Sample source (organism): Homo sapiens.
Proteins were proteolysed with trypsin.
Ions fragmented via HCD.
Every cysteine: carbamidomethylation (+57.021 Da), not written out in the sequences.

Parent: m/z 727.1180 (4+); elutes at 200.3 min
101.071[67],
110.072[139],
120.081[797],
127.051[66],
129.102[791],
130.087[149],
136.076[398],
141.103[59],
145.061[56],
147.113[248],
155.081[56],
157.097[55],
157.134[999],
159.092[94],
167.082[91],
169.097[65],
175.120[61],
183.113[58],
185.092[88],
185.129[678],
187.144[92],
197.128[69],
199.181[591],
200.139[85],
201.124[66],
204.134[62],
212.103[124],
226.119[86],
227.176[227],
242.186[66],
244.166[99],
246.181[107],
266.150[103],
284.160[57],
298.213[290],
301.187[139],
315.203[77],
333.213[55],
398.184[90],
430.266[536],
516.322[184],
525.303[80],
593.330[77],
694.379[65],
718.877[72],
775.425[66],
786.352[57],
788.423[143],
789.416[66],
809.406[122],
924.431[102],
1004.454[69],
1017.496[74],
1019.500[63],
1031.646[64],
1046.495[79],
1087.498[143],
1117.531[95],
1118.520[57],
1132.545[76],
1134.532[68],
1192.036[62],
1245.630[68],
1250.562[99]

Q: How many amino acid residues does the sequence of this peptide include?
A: The peptide has 25 residues.

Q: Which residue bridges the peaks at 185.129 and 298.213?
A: It works out to 113.084, which fits leucine or isoleucine (L/I) (residue mass 113.084).

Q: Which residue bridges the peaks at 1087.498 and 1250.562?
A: gap=163.064; residue=tyrosine (Y); residue mass=163.063

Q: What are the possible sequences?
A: {"AILILDNDGDRLFAKYYDDTYPSVK": 0.99}

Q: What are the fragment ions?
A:
| m/z | ion |
|---|---|
| 120.081 | F immonium |
| 129.102 | y1-H2O |
| 130.087 | y1-NH3 |
| 136.076 | Y immonium |
| 147.113 | y1 |
| 157.097 | PS-CO internal |
| 157.134 | a2 |
| 167.082 | PS-H2O internal |
| 185.092 | PS internal |
| 185.129 | b2 |
| 199.181 | IL-CO internal |
| 200.139 | AK internal |
| 227.176 | IL internal |
| 246.181 | y2 |
| 266.150 | PSV-H2O internal |
| 284.160 | PSV internal |
| 298.213 | b3 |
| 315.203 | y3-H2O |
| 333.213 | y3 |
| 430.266 | y4 |
| 593.330 | y5 |
| 694.379 | y6 |
| 809.406 | y7 |
| 924.431 | y8 |
| 1019.500 | y17++ |
| 1087.498 | y9 |
| 1250.562 | y10 |

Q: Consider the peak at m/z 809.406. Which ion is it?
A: Identity of m/z 809.406: y7 - the last 7 residues (DTYPSVK), charge 1+.